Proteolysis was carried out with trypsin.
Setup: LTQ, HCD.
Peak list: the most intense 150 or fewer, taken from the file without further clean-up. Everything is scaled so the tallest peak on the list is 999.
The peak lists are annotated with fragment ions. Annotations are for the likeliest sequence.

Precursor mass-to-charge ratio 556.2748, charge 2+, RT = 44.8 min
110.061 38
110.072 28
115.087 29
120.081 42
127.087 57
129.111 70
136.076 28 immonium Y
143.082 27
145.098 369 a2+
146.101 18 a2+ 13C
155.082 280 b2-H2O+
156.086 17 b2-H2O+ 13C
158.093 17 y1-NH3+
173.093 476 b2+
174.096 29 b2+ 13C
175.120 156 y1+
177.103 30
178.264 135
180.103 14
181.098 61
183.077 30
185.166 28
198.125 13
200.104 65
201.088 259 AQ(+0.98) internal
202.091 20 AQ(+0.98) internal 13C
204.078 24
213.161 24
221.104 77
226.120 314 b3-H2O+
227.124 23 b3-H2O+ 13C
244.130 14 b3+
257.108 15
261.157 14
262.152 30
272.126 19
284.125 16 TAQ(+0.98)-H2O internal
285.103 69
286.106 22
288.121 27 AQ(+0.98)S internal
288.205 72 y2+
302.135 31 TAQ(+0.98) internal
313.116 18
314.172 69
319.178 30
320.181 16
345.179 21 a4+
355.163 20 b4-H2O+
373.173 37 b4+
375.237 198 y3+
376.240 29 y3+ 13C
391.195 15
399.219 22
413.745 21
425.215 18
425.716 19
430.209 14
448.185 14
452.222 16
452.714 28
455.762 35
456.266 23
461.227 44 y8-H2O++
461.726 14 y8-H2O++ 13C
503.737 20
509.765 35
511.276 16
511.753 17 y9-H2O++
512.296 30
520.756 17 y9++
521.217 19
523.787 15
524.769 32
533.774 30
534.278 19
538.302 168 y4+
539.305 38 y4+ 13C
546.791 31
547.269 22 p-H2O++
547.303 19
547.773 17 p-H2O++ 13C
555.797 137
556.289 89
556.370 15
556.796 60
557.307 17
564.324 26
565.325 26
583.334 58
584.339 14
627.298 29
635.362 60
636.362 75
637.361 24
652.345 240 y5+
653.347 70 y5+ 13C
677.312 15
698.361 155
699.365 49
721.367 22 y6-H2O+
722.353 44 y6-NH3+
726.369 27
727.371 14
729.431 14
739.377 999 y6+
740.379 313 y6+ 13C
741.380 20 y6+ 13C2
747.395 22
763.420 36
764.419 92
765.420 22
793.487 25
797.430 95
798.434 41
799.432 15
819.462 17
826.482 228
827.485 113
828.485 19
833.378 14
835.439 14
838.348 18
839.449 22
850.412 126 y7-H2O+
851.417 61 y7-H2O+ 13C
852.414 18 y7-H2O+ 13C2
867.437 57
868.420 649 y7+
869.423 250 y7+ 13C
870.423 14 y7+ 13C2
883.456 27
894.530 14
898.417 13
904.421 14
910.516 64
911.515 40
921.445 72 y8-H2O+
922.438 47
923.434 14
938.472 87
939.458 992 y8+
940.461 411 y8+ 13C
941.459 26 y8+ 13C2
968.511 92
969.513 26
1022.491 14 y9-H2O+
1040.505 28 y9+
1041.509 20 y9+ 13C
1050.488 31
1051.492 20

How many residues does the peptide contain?
Length: 10 residues.

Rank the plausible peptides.
ATAQ(+0.98)SNYSLR
Probability: 99%